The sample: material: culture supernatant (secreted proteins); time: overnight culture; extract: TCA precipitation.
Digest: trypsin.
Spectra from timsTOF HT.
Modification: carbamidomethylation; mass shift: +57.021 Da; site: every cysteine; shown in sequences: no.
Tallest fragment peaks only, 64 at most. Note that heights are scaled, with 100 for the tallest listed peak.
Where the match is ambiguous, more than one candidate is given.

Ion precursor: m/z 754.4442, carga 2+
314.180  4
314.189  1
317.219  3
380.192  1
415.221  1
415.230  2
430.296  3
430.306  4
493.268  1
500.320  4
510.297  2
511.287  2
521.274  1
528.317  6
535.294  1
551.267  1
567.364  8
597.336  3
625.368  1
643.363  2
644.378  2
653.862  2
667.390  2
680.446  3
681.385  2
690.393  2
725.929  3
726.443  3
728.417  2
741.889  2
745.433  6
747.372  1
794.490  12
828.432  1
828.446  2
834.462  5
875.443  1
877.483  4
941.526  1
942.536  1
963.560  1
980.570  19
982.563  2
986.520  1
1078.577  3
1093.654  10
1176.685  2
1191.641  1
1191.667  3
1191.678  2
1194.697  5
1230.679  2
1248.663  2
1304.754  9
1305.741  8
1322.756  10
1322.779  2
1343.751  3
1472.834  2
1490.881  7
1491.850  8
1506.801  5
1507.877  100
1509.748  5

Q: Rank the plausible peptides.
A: GKQTLWNLHLGIK - very strong

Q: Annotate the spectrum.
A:
314.180	b3
317.219	y3
415.230	b4
430.306	y4
500.320	a5
510.297	b5-18
511.287	b5-17
528.317	b5
567.364	y5
680.446	y6
681.385	b12^2+
725.929	y12^2+
745.433	p-18^2+
794.490	y7
828.432	b7
941.526	b8
942.536	b8 isotope
963.560	y8-17
980.570	y8
1078.577	b9
1093.654	y9
1176.685	y10-18
1191.667	b10
1194.697	y10
1230.679	b11-18
1248.663	b11
1304.754	y11-18
1305.741	y11-17
1322.756	y11
1343.751	b12-18
1507.877	p

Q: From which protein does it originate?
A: Plasmid pRiA4b Orf3-like domain-containing protein (D1632_07360, A0A3M7L9I8), residues 23 to 35; it is shared, with other genes numbering 1.

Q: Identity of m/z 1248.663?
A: The peak at m/z 1248.663 comes from b11, that is, the first 11 residues (GKQTLWNLHLG), charge 1+.